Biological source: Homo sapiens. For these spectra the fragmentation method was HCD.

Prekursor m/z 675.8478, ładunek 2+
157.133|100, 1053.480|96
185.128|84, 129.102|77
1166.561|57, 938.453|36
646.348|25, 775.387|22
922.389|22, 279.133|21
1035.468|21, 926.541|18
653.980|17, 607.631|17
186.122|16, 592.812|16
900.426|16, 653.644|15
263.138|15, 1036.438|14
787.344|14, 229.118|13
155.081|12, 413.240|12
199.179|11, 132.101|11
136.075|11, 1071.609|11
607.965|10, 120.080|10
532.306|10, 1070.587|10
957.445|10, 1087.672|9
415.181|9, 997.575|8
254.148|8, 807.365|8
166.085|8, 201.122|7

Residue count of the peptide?
A total of 12 residues.

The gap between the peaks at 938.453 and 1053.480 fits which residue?
The gap is 115.027, which matches aspartate (D), residue mass 115.027.

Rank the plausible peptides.
  ALIDYENSNKAL (prob. 0.99)

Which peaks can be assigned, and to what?
y1 at 132.10 | y5 at 532.31 | y6 at 646.35 | y7 at 775.39 | y8 at 938.45 | y9 at 1053.48 | y10 at 1166.56 | b2 at 185.13 | b4 at 413.24 | y9-18 at 1035.47 | a2 at 157.13 | internal-ID-28 at 201.12 | internal-ID at 229.12 | Y immonium at 136.08